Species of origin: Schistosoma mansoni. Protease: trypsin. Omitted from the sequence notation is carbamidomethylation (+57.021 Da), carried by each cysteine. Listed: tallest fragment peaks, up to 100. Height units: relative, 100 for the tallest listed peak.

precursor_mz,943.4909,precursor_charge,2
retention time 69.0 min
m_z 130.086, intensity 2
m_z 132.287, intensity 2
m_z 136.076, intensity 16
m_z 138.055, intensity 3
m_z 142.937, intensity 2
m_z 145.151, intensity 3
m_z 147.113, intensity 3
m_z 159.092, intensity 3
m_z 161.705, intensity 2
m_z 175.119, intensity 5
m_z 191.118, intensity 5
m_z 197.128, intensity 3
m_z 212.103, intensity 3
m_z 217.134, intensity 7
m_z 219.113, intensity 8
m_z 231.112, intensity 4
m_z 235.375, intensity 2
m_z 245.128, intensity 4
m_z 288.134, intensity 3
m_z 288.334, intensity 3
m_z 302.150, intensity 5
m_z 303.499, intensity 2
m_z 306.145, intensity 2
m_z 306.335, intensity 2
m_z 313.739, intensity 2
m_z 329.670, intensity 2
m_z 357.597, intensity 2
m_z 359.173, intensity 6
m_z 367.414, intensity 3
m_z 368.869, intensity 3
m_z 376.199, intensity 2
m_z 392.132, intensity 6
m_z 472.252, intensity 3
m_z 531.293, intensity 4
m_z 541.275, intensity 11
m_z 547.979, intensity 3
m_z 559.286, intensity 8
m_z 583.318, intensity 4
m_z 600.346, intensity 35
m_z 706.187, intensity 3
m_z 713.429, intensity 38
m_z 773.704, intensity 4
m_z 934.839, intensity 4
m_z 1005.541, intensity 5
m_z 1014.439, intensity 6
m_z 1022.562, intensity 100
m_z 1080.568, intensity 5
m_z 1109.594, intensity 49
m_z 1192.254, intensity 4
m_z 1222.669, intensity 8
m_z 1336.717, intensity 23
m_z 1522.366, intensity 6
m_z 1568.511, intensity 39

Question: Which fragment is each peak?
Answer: y1 175.119, y5 600.346, y6 713.429, y9 1022.562, y10 1109.594, y11 1222.669, y13 1336.717, b2 219.113, b3 306.145, y2-17 245.128, y5-17 583.318, y9-17 1005.541, b3-18 288.134, a2 191.118, internal-PFG 302.150, internal-PFGG 359.173, internal-PFGGL 472.252, internal-PFGGLS 559.286

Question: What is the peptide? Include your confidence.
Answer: FASPFGGLSPPDIPLQSR
ID confidence: very strong, 99%

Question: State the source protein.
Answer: Cell polarity protein (A0A3Q0KJY9), residues 881 to 898 (not unique: other genes encoding it, 2).

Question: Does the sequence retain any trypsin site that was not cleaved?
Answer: There are none.